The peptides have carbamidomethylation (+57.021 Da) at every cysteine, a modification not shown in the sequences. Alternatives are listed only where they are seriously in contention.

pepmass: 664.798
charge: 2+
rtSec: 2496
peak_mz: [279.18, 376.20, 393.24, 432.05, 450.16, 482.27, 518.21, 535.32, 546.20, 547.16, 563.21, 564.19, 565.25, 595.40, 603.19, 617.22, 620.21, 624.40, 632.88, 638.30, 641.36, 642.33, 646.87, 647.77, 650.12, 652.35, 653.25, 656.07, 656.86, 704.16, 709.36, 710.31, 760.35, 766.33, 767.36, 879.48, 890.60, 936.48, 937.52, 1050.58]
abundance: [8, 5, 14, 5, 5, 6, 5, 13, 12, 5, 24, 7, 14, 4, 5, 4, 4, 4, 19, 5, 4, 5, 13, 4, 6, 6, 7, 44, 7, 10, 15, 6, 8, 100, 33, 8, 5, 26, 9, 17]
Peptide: M(+15.99)MNGIGGSGDFAR
Conf.: 55%
Other possibilities: MM(+15.99)NGIGGSGDFAR - 40%
Peak labels, taking the likeliest candidate: 565.25 y5 | 652.35 y6 | 709.36 y7 | 766.33 y8 | 879.48 y9 | 936.48 y10 | 1050.58 y11 | 279.18 b2 | 450.16 b4 | 563.21 b5 | 620.21 b6 | 546.20 b5-NH3 | 603.19 b6-NH3 | 535.32 a5 | 393.24 y3 or b3 | 656.07 parent-H2O++ | 547.16 b5-NH3 13C | 564.19 b5 13C | 710.31 y7 13C | 767.36 y8 13C | 937.52 y10 13C

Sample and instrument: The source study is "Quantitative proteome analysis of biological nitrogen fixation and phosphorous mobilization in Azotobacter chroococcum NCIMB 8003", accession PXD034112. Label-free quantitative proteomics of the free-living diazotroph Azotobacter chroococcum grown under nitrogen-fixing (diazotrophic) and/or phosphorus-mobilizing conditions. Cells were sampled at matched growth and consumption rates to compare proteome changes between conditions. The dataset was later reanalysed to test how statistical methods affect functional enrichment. Sample conditions: organism: Azotobacter chroococcum; strain: NCIMB 8003; material: cells. The proteins were cleaved with trypsin. Fragmentation by CID; spectra measured on Orbitrap Fusion. The fragment scans are low resolution (about ±0.5 m/z).